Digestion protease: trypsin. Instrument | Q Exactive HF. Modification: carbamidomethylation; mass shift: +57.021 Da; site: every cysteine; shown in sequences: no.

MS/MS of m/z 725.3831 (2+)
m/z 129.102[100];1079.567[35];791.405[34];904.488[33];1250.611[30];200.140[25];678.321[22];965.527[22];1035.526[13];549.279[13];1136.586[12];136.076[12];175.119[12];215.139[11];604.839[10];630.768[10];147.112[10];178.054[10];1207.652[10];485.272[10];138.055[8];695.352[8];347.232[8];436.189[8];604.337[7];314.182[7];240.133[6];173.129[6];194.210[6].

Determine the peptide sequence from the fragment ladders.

Precursor (2+) at m/z 725.3831: neutral mass 1448.752 Da.

y ladder, read from the C-terminal end, beginning with water plus a proton (19.018):
y1 175.119: +156.101 = R
y3 436.189: +261.070 = possibly C(+57.02) + T, or M(+15.99) + N
y4 549.279: +113.090 = L/I
y5 678.321: +129.042 = E
y6 791.405: +113.084 = L/I
y7 904.488: +113.083 = L/I
y8 1035.526: +131.038 = M
y9 1136.586: +101.060 = T
y10 1250.611: +114.025 = N
Remaining mass between the last y ion and MH+: 199.15 = possibly A + K

Reading the b ions from the N-terminus, with a proton (1.007) as the start:
b2 200.140: +199.133 = possibly A + K
b3 314.182: +114.042 = N

Sequence with mass gaps: <gap 199.133>NTMLLEL<gap 261.070>R. Leu and Ile weigh the same, so both are written L.

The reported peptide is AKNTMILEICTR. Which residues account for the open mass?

199.133 Da is AK, whose residues add up to 199.132.
261.070 Da is C[Carbamidomethyl]T, whose residues add up to 261.078.
The peptide's calculated mass is 1448.748 Da.

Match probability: 99%
Fragment annotation:
mz,ion
175.119,y1+
200.140,b2+
314.182,b3+
436.189,y3+
549.279,y4+
678.321,y5+
791.405,y6+
904.488,y7+
1035.526,y8+
1136.586,y9+
1250.611,y10+